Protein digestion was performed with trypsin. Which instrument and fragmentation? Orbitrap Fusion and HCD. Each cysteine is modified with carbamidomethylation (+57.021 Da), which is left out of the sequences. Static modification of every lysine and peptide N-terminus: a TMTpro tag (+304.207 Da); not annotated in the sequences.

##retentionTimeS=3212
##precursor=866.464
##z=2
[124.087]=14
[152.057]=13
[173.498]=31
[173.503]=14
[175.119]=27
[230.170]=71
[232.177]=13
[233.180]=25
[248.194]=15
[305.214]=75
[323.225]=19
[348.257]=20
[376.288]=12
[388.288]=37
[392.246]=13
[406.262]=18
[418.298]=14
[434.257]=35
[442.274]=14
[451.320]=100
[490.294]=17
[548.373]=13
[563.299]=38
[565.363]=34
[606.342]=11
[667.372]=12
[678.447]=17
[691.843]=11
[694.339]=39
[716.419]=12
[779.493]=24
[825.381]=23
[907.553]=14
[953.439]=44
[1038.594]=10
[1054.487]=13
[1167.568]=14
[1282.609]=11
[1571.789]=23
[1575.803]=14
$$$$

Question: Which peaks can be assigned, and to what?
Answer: 451.320 is y1 +K, 565.363 is y2 +N, 678.447 is y3 +L, 779.493 is y4 +T, 907.553 is y5 +Q, 1038.594 is y6 +M, 434.257 is b1 +E, 563.299 is b2 +E, 694.339 is b3 +M, 825.381 is b4 +M, 953.439 is b5 +Q, 1054.487 is b6 +T, 1167.568 is b7 +L, 406.262 is a1, 305.214 is cleaved tag

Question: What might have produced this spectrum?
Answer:
1) EEMMQTLNK (99%)

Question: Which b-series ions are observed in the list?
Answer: b1, b2, b3, b4, b5, b6 and b7.

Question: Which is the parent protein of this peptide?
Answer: Disheveled-associated activator of morphogenesis 1 (Daam1, A0A8I6GM04), residues 481 to 489.

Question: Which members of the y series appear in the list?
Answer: y1, y2, y3, y4, y5 and y6.